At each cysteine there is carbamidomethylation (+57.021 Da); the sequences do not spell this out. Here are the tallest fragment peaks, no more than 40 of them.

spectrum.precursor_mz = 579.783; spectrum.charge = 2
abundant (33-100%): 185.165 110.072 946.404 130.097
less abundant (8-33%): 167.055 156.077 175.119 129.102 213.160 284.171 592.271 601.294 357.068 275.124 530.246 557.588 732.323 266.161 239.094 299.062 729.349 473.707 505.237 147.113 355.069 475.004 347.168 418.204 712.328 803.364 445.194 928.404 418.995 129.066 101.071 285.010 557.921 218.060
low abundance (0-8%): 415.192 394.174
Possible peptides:
- VLGCQSTEHK, firm
Calculated mass: 1157.5499 Da; Bonds covered: 7 of 9; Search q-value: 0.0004; Order taken from the database: S6-E8
Identified fragments:
imm Q 101.071
imm H 110.072
y1-H2O 129.102
y1 147.113
a2 185.165
b2 213.160
int. GC 218.060
y2-H2O 266.161
y2 284.171
y7^2 445.194
y8^2 473.707
y9^2 530.246
y5 601.294
y6-NH3 712.328
y6 729.349
y8 946.404

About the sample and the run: The origin of the sample is Arabidopsis thaliana. The digestion used trypsin. Spectra were acquired by HCD fragmentation; the instrument was Q Exactive HF-X.